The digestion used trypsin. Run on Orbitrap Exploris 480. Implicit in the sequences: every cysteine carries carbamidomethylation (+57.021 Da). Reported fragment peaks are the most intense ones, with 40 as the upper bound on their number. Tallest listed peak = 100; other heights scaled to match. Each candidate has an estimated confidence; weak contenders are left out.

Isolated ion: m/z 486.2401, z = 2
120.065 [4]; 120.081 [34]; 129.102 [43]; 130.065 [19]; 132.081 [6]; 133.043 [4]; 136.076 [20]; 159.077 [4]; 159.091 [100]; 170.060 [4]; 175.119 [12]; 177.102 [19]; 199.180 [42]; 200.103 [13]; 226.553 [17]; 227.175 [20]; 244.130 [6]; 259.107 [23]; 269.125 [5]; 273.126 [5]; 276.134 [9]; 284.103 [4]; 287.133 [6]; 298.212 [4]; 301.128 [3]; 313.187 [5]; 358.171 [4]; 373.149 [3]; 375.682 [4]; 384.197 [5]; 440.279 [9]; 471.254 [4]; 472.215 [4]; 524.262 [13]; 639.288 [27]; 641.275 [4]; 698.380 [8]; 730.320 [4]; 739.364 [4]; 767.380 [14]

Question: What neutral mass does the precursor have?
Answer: By the relation M = (m/z − 1.00728) × 2, M is 970.466 Da.

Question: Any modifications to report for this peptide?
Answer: No, none to report.

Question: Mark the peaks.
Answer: Imm-W = 159.091, Imm-F = 120.081, y4 = 639.288, Imm-Y = 136.076, a2 = 177.102, y5 = 767.380, y3 = 524.262, y1 = 175.119, KD internal = 244.130, y5^2 = 384.197, y5-NH3^2 = 375.682

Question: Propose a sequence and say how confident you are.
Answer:
1. GFKDYWR [fairly high]

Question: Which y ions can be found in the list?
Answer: y1, y3, y4 and y5.

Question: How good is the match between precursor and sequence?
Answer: Theoretical m/z 486.2403; mass error -0.5 ppm.